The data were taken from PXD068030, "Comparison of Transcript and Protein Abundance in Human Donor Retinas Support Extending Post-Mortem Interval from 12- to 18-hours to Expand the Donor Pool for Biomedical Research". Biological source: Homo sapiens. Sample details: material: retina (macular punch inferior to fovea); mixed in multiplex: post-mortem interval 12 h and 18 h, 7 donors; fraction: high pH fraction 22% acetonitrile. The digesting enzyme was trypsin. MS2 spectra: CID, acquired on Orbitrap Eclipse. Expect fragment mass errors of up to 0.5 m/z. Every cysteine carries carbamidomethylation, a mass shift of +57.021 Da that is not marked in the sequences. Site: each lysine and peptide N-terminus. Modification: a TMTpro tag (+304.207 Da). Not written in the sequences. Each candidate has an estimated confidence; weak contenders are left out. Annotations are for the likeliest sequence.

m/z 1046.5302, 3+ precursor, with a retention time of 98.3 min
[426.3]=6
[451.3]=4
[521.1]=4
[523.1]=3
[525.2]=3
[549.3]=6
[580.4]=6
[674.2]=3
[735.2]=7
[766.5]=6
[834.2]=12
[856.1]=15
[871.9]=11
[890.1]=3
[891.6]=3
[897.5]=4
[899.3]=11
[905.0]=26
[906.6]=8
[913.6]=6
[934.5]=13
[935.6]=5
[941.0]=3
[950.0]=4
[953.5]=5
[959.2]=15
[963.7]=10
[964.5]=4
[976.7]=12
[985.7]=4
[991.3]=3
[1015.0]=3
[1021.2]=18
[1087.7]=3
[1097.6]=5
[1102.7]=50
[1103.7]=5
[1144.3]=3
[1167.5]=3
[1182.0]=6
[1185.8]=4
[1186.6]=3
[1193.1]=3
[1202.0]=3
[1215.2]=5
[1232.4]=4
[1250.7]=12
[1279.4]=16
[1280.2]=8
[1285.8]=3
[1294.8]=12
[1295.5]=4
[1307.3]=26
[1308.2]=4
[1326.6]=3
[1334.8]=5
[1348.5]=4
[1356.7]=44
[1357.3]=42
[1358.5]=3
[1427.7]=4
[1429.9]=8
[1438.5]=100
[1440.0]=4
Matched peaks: y3 +YPF = 426.3; y4 +V = 525.2; y8 = 934.5; y9 +Y = 1097.6; y11 +DN = 1326.6; y12 +T = 1427.7; b13++ = 856.1; b14++ +T = 906.6; b15++ +D = 963.7; b16++ +N = 1021.2; b17++ +Y = 1102.7; b19++ +PQ = 1215.2; b20++ +A = 1250.7; b21++ +I = 1307.3; b22++ +V = 1356.7; b23++ +Y = 1438.5; y8 isotope = 935.6
Call: DQAVAVQHSVEEITDNYPQAIVYPF
Estimated confidence: 99%
Could also be: -
Modified residues: only the fixed ones
Formula: C136[13C]7H214N32[15N]2O45
Calculated monoisotopic mass: 3136.5678 Da
Mass error: +0.3 ppm
Matched intensity: 51%
Backbone bonds with an ion: 10 of 24
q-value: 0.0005
From protein: DNA-dependent protein kinase catalytic subunit (PRKDC, P78527)
Organism: Homo sapiens
Cleavage: one end was not made by the enzyme
Stretches of unproven order: D1-I13, P18-Q19, P24-F25